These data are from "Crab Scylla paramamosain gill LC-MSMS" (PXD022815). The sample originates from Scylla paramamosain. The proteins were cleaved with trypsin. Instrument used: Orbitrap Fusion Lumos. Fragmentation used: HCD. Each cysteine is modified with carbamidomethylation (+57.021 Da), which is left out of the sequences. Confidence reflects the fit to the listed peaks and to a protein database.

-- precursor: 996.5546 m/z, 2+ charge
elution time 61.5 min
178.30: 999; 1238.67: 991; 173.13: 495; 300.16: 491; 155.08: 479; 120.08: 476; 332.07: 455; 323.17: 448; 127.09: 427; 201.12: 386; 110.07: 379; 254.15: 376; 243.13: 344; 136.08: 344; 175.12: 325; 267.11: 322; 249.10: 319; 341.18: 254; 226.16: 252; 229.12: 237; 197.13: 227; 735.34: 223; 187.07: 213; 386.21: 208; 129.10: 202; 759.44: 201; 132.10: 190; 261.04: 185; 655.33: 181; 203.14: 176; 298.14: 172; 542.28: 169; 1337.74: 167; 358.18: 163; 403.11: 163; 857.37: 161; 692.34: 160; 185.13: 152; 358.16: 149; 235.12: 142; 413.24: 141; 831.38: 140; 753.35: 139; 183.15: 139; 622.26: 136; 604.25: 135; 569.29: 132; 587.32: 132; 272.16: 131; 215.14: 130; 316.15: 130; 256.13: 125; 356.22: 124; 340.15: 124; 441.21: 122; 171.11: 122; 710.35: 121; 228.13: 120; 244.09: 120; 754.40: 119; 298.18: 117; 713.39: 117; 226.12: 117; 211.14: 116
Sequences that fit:
#1 DALLELVPVTVEEVVPNR [99%]
PTMs: none; Molecular formula: C89H150N22O29; Monoisotopic mass: 1991.0939 Da; Mass error: +0.4 ppm; Cleavages seen: 9 of 17; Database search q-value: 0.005; Order not fixed by the main ion series: D1-A2, P8-E12, E13-V15, P16-N17
Ion assignments: 175.12: y1, 187.07: b2, 272.16: a3, 300.16: b3, 386.21: y3, 413.24: b4, 542.28: b5, 713.39: y6, 1238.67: y11, 1337.74: y12